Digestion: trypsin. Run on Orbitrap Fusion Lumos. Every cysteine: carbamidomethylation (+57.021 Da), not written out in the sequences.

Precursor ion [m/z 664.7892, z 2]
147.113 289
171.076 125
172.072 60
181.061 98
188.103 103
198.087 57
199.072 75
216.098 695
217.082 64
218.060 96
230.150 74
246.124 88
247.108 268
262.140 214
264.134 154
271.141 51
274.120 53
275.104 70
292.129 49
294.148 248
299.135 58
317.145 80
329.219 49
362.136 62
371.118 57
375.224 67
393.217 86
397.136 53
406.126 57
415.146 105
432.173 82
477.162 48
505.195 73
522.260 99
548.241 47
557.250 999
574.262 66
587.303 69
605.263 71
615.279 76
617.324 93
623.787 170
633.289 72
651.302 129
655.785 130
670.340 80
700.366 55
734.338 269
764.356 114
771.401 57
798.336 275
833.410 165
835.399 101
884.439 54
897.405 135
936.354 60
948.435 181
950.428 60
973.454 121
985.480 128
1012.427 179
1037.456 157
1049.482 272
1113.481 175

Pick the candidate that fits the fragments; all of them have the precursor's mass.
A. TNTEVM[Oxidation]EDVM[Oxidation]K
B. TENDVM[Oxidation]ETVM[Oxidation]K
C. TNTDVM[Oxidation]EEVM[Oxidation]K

Select C (TNTDVM[Oxidation]EEVM[Oxidation]K).

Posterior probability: 0.99
Marked peaks: 557.250 y9++, 216.098 b2+, 147.113 y1+, 798.336 y6+, 1049.482 y9-CH4SO+, 734.338 y6-CH4SO+, 294.148 y2+, 948.435 y8-CH4SO+, 1012.427 y8+, 1113.481 y9+, 833.410 y7-CH4SO+, 897.405 y7+, 655.785 p-H2O++, 651.302 y5+, 415.146 b4-NH3+, 188.103 a2+, 522.260 y4+, 393.217 y3+, 432.173 b4+, 317.145 b3+, 199.072 b2-NH3+, 230.150 y2-CH4SO+, 505.195 internal VM[Oxidation]EE, 633.289 y5-H2O+, 605.263 y10-H2O++, 587.303 y5-CH4SO+, 217.082 internal TD, 362.136 internal DVM[Oxidation], 936.354 b8+, 299.135 b3-H2O+, 198.087 b2-H2O+, 406.126 internal M[Oxidation]EE, 329.219 y3-CH4SO+, 548.241 y9-H2O++